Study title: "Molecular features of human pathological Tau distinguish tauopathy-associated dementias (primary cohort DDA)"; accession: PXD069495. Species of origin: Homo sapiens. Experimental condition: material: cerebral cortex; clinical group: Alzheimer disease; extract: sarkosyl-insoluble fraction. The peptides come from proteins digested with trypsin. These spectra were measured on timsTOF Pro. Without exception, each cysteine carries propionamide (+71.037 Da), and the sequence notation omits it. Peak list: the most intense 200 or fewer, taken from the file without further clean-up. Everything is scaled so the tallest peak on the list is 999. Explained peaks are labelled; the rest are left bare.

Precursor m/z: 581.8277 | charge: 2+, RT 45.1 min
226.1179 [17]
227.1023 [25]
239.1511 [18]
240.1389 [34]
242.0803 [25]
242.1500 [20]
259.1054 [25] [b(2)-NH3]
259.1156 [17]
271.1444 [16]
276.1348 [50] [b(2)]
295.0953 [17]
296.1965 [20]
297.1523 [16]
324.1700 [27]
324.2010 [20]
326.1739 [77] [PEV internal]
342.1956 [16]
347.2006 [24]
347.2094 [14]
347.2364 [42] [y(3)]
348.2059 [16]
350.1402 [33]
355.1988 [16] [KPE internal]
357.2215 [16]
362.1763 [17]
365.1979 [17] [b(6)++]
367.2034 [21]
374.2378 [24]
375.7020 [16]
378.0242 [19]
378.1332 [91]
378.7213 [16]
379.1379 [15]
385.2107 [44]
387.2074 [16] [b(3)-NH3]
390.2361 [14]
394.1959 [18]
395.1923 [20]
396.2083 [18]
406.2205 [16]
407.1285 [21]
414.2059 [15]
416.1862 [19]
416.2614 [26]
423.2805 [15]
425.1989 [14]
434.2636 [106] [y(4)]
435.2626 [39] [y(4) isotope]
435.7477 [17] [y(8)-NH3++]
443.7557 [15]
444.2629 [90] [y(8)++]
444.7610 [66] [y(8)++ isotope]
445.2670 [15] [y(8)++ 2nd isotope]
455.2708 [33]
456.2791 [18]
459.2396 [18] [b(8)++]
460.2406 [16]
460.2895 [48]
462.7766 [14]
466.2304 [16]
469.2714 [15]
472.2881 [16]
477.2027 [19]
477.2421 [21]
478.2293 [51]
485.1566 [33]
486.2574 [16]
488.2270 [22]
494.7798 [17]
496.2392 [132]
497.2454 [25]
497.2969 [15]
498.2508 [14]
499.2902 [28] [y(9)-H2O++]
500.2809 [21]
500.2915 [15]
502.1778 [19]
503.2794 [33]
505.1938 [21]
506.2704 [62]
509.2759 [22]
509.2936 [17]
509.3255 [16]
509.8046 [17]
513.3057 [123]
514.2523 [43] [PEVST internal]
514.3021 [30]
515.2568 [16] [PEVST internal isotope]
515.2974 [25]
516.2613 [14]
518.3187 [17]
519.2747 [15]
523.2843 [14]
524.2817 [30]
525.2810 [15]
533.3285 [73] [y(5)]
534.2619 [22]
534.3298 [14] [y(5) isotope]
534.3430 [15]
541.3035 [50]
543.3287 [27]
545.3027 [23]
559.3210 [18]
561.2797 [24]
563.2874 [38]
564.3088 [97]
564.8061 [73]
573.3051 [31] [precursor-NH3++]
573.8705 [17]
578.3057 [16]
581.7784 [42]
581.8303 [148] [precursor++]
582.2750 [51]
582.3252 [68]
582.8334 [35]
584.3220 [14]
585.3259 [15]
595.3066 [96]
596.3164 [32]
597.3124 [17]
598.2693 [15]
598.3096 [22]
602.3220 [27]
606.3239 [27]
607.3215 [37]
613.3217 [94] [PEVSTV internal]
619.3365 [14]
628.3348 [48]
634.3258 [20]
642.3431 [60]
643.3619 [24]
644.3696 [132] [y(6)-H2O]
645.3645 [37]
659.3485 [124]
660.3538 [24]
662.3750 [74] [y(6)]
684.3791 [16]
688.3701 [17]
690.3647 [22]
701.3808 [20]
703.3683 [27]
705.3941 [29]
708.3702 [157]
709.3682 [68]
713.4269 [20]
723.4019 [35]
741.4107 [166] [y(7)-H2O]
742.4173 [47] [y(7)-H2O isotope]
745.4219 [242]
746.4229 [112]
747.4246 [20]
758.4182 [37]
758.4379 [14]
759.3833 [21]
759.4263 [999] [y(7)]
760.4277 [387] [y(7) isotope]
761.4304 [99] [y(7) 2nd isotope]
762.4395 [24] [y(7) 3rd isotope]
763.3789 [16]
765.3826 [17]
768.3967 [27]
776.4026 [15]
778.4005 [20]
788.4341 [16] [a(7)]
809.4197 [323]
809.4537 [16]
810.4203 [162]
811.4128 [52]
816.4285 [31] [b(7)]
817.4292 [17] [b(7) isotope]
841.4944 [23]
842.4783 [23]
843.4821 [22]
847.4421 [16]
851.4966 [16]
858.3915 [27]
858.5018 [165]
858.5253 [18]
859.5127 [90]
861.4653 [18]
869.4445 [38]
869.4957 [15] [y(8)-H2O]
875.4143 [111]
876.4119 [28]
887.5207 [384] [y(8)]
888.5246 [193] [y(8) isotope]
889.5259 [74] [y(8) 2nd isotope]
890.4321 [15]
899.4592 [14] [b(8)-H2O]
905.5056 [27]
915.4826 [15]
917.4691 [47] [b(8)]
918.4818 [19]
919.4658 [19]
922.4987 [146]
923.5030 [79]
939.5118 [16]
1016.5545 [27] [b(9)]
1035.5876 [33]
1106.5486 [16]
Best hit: FQKPEVSTVK (confident)
PTMs: none; Formula: C53H87N13O16; Calculated mass: 1161.6394 Da; Explained intensity: 40%; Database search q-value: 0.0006; Protein's organism: Homo sapiens; Neutral mass: 1161.641 Da; Cleavage: one end was not made by the enzyme; Order not fixed by the main ion series: F1-Q2